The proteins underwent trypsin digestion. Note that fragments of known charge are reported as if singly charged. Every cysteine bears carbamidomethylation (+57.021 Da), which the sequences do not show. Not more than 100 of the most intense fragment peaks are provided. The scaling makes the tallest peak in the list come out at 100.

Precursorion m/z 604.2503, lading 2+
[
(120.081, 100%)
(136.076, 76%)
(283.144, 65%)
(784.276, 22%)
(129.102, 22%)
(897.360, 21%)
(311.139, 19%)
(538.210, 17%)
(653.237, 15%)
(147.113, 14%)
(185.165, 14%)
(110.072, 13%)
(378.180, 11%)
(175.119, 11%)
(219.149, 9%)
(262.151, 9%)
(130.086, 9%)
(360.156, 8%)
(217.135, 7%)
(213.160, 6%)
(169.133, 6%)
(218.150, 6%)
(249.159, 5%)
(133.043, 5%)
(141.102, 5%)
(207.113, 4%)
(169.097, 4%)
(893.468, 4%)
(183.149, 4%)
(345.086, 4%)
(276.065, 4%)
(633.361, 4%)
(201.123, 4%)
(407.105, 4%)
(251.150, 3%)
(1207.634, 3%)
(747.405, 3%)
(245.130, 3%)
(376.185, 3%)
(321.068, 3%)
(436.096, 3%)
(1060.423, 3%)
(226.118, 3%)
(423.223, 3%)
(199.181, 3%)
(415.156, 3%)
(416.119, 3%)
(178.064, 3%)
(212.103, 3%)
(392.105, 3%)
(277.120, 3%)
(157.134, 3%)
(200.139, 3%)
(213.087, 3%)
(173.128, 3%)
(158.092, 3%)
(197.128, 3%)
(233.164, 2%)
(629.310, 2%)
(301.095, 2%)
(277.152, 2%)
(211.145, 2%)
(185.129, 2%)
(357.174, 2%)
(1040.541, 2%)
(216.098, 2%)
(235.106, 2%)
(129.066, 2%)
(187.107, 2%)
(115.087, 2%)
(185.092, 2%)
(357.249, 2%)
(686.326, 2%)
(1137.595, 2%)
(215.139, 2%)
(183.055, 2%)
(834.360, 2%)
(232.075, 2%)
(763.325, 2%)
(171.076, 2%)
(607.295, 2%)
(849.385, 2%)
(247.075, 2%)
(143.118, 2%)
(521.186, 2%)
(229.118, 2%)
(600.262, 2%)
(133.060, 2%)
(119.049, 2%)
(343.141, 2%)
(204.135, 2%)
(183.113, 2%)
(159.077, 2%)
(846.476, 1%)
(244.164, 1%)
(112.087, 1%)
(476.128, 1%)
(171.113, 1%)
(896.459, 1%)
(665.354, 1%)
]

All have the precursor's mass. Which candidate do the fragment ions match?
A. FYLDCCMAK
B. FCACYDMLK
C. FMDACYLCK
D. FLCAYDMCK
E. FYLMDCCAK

The answer is FYLMDCCAK, option E. Matched b and y ions stand at 6 for A, 2 for B, 2 for C, 2 for D and 9 for E.

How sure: 0.99
Fragment annotation: 120.08 is Imm-F, 129.10 is y_1-H2O, 130.09 is y_1-NH3, 133.04 is Imm-C(cam), 136.08 is Imm-Y, 147.11 is y_1, 200.14 is y_2-H2O, 201.12 is y_2-NH3, 217.14 is internal-LM-CO, 218.15 is y_2, 232.08 is internal-CA, 245.13 is internal-LM, 247.08 is internal-MD, 249.16 is internal-YL-CO, 276.07 is internal-DC, 277.15 is internal-YL, 283.14 is a_2, 311.14 is b_2, 321.07 is internal-CC, 360.16 is internal-LMD, 378.18 is y_3, 392.11 is internal-CCA, 407.11 is internal-MDC, 436.10 is internal-DCC, 521.19 is y_4-NH3, 538.21 is y_4, 653.24 is y_5, 784.28 is y_6, 897.36 is y_7, 1060.42 is y_8